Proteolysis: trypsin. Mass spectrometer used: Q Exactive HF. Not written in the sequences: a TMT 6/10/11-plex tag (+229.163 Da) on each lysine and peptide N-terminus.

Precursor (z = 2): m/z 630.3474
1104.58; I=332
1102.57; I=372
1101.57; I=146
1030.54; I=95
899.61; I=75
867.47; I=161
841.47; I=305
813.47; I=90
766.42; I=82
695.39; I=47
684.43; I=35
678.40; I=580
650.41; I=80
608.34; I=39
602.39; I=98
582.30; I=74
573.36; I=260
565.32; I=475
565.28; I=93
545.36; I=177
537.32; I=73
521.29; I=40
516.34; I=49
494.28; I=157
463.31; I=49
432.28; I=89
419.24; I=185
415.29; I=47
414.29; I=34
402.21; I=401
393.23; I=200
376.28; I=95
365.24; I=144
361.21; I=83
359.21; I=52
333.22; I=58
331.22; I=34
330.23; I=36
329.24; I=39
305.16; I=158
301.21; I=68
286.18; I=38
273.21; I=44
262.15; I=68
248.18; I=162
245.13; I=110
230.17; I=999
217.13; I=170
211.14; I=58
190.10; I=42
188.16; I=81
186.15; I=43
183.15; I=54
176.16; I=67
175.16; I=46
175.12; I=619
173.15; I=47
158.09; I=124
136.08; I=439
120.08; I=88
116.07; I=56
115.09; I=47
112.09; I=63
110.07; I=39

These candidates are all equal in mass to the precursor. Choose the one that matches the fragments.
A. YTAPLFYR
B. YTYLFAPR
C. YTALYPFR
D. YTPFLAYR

C
b and y ion matches: 7 for A, 5 for B, 11 for C and 5 for D.

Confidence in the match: high
Identified fragments:
imm(R-NH3) 112.09
imm(F) 120.08
imm(Y) 136.08
y1-NH3 158.09
y1 175.12
internal PF-CO 217.13
cleaved tag 230.17
internal PF 245.13
internal TAL 286.18
y2-NH3 305.16
a1 365.24
b1 393.23
y3-NH3 402.21
y3 419.24
b2 494.28
a3 537.32
y4-NH3 565.28
b3 565.32
y4 582.30
a4 650.41
b4 678.40
y5 695.39
y6 766.42
a5 813.47
b5 841.47
y7 867.47